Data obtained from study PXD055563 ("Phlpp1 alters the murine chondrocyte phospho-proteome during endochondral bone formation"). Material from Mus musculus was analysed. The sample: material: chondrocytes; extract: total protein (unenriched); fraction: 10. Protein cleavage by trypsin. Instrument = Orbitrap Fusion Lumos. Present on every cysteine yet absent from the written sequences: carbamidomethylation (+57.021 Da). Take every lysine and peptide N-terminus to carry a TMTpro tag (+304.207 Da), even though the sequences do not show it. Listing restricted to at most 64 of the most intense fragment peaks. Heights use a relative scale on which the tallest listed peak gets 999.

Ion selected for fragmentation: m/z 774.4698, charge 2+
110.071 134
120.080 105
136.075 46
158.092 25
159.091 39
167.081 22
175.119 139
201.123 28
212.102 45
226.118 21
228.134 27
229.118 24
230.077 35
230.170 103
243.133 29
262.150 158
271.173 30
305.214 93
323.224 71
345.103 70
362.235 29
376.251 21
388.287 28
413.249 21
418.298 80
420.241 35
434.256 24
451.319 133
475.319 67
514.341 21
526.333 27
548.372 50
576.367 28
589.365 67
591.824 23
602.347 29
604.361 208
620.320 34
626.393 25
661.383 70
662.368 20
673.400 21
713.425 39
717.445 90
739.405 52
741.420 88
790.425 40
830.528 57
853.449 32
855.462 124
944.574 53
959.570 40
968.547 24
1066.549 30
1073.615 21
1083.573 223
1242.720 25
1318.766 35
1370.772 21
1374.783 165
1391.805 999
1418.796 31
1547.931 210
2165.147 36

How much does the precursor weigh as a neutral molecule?
The expression (m/z − 1.00728) × 2 evaluates to 1546.925 Da.

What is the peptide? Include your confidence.
#1 GLELLETSLLR: 0.99

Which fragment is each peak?
158.092,y1-17
175.119,y1
271.173,y2-17
305.214,intact tag
362.235,b1
475.319,b2
576.367,a3
589.365,y5
604.361,b3
717.445,b4
830.528,b5
944.574,y8
959.570,b6
1073.615,y9
1242.720,b9-18
1547.931,precursor

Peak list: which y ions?
y1, y5, y8 and y9.

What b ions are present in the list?
b1, b2, b3, b4, b5 and b6.

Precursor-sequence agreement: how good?
Using the theoretical m/z of 774.4700, one obtains an error of -0.3 ppm.

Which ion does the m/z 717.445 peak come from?
The m/z 717.445 peak is b4, meaning the first 4 residues (GLEL), charge 1+.